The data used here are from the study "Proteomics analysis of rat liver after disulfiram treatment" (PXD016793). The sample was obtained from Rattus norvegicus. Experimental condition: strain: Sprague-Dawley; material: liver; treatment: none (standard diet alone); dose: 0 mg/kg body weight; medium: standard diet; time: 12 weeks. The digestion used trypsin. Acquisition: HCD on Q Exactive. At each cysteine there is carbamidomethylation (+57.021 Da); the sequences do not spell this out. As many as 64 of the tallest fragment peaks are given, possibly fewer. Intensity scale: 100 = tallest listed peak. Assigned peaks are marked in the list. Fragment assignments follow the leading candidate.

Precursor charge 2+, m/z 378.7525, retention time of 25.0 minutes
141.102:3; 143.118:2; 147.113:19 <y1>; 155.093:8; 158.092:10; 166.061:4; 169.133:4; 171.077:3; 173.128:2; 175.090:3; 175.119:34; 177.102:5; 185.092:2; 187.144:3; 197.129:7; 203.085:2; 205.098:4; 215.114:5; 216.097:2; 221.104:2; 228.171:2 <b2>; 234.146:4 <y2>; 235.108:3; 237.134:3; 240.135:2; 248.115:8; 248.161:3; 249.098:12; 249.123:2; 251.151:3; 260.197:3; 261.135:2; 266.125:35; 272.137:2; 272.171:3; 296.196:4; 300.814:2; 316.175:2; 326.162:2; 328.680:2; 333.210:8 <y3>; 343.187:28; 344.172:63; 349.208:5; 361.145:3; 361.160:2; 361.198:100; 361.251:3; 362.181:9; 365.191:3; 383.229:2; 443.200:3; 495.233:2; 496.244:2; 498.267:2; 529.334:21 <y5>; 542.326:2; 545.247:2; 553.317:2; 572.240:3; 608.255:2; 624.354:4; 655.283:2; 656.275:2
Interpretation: VKPVVSK (prob. 0.85)
Modifications: none
Chemical formula: C35H65N9O9
Matched intensity: 11%
Protein match: Fatty acid desaturase 6 (Fads6, D3ZEE9)
Precursor neutral mass: 755.490 Da
Order not fixed by the main ion series: V1-K2, P3-V4